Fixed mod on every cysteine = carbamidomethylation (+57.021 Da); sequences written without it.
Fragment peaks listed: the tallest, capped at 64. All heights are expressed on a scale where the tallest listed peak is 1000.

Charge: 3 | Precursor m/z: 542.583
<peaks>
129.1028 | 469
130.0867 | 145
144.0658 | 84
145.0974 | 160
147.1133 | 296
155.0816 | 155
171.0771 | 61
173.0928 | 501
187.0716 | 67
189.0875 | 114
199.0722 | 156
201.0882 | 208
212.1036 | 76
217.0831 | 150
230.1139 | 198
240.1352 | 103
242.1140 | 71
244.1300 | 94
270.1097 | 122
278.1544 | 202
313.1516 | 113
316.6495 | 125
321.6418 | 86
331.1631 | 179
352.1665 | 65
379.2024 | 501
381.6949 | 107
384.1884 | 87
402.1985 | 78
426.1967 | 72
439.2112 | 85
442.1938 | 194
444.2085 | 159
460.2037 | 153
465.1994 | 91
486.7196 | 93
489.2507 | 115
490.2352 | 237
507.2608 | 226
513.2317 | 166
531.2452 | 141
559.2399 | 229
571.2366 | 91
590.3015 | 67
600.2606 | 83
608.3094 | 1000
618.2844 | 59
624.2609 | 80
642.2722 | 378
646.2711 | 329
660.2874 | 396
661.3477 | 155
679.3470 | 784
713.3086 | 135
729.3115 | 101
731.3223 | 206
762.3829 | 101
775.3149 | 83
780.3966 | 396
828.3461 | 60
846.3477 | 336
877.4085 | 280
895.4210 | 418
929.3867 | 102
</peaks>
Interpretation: AEKDDTADTATQTMK
Conf.: 99%
PTMs: none
Calculated monoisotopic mass: 1624.7250 Da
Explained intensity: 80%
Source protein: Eukaryotic translation initiation factor 3 subunit G (TIF35, A0A2H3HAH5)
Organism: Gibberella zeae
Order not shown by the fragments: A1-E2, K3-D4
Peak assignments: {"y1-H2O": 129.1028, "y1-NH3": 130.0867, "y1": 147.1133, "a2": 173.0928, "int AD": 187.0716, "int DT-CO": 189.0875, "int DT-H2O": 199.0722, "b2": 201.0882, "int TQ-H2O": 212.1036, "int DT": 217.0831, "int TQ": 230.1139, "int KD": 244.1300, "y2": 278.1544, "int TQT-H2O": 313.1516, "b6-H2O++": 321.6418, "int TQT": 331.1631, "y3": 379.2024, "y7-H2O++": 381.6949, "int TATQ": 402.1985, "b4-H2O": 426.1967, "y8-H2O++": 439.2112, "b4": 444.2085, "int KDDT": 460.2037, "b9-H2O++": 465.1994, "y4-H2O": 489.2507, "y4-NH3": 490.2352, "y4": 507.2608, "a5": 531.2452, "b5": 559.2399, "y5-H2O": 590.3015, "y5": 608.3094, "b6-H2O": 642.2722, "b6": 660.2874, "y6": 679.3470, "b7-H2O": 713.3086, "b7": 731.3223, "y7-H2O": 762.3829, "y7": 780.3966, "b8-H2O": 828.3461, "b8": 846.3477, "y8-H2O": 877.4085, "y8": 895.4210, "b9-H2O": 929.3867}

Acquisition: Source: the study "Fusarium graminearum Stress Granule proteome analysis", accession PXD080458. Organism(s): Fusarium graminearum. Conditions of this sample: extract: stress granule-enriched fraction. Protein cleavage by trypsin. Data acquired on Q Exactive.